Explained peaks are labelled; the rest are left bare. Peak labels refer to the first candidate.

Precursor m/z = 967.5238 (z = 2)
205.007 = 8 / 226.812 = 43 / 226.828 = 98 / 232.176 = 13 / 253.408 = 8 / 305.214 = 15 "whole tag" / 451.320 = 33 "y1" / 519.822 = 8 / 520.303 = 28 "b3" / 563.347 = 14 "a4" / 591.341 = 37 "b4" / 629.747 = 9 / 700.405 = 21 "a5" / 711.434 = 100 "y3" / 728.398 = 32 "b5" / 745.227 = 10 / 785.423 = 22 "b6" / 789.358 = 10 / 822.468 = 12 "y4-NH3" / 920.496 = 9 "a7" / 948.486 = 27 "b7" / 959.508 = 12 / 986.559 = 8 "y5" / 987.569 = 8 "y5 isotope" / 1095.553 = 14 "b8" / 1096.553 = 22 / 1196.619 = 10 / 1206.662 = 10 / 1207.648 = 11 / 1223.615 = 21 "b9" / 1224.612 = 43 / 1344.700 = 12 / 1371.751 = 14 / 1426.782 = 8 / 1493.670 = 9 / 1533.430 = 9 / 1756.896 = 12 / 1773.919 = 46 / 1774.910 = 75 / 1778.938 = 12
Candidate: [+304.2071]-GSAAHGYFQPYK[+304.2071] (99%)
Theoretical neutral mass: 1933.0343 Da | Error: -0.7 ppm | Backbone bonds with an ion: 8 of 11 | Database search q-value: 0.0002 | Observed mass: 1933.033 Da

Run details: Proteolytic enzyme: trypsin. For these measurements the instrument was Orbitrap Fusion Lumos.